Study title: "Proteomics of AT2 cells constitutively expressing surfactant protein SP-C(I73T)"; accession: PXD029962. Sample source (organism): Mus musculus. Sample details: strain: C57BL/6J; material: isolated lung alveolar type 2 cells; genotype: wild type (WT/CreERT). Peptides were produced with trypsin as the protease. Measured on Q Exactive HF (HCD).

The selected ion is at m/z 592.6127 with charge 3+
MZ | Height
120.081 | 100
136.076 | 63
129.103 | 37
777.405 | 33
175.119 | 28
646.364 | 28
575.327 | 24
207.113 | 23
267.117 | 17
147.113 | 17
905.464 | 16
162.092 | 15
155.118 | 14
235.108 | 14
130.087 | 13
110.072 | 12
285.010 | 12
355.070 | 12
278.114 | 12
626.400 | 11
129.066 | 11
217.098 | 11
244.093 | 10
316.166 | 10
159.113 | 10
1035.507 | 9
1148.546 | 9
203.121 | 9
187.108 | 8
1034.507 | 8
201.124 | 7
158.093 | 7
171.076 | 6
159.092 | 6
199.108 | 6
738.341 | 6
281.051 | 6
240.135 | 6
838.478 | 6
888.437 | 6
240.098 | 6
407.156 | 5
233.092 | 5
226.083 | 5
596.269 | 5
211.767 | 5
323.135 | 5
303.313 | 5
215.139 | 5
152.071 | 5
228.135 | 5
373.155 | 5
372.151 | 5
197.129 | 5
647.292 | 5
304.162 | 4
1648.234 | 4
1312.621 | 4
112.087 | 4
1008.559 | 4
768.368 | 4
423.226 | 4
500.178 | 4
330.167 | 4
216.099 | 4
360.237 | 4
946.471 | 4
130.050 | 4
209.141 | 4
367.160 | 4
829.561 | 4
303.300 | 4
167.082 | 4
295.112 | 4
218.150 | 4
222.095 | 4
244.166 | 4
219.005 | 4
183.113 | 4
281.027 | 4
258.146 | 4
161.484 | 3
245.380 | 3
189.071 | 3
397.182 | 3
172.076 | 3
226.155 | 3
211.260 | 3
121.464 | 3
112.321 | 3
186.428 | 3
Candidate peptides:
* FSVMYNEQMASQK(+57.02)R (confidence 0.90)
Calculated mass: 1774.8131 Da
Share of listed intensity explained: 55%
Source protein: UbiE1 (Tmt1a, Q1XG79)
Residues: 43-56
Stretches of unproven order: F1-S2, V3-Y5, S11-Q12
Annotated peaks: 175.119 = y1; 360.237 = y2; 575.327 = y4; 646.364 = y5; 777.405 = y6; 905.464 = y7; 1034.507 = y8; 1148.546 = y9; 235.108 = b2; 158.093 = y1-NH3; 888.437 = y7-NH3; 217.098 = b2-H2O; 316.166 = b3-H2O; 207.113 = a2; 159.113 = internal SV-CO; 187.108 = internal SV; 216.099 = internal SQ; 226.083 = internal NE-H2O; 244.093 = internal NE; 267.117 = internal MY-CO; 278.114 = internal YN; 295.112 = internal MY; 372.151 = internal NEQ; 407.156 = internal YNE; 112.087 = immonium R-NH3; 120.081 = immonium F; 136.076 = immonium Y; 1035.507 = y8 isotope